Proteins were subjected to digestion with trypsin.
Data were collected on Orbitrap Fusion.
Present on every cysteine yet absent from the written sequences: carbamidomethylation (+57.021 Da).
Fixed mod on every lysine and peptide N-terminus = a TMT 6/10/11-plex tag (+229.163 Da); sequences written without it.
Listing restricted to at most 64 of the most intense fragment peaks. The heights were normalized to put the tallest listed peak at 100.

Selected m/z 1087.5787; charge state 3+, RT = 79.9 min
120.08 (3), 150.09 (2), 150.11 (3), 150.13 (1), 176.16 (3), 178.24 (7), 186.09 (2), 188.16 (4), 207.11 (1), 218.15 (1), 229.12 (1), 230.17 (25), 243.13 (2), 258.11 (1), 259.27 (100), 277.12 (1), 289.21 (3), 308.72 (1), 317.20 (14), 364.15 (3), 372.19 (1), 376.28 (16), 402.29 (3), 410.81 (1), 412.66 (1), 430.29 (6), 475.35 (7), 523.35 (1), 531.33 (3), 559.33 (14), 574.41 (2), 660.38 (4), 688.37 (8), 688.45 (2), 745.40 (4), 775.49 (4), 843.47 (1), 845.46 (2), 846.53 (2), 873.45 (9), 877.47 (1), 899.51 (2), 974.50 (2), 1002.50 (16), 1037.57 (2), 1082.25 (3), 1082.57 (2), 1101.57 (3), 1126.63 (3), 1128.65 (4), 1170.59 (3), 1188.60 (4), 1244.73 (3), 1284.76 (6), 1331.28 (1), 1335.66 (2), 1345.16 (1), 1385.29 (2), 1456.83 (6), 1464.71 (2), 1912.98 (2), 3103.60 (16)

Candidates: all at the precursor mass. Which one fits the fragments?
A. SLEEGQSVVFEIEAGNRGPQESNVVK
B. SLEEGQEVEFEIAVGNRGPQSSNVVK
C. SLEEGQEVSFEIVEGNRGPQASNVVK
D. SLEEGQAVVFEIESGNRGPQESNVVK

C, peptide SLEEGQEVSFEIVEGNRGPQASNVVK. Matched b and y ions by option: 13 for A, 13 for B, 19 for C and 12 for D.

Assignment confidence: 99%
Labelled peaks: 120.08 -> imm F | 230.17 -> cleaved tag | 289.21 -> a1 | 317.20 -> b1 | 364.15 -> internal-SFE | 372.19 -> internal-ASNV | 376.28 -> y1 | 402.29 -> a2 | 430.29 -> b2 | 475.35 -> y2 | 531.33 -> a3 | 559.33 -> b3 | 574.41 -> y3 | 660.38 -> a4 | 688.37 -> b4 | 688.45 -> y4 | 745.40 -> b5 | 775.49 -> y5 | 845.46 -> a6 | 846.53 -> y6 | 873.45 -> b6 | 974.50 -> a7 | 1002.50 -> b7 | 1101.57 -> b8 | 1128.65 -> y9 | 1170.59 -> b9-H2O | 1188.60 -> b9 | 1284.76 -> y10 | 1335.66 -> b10 | 1464.71 -> b11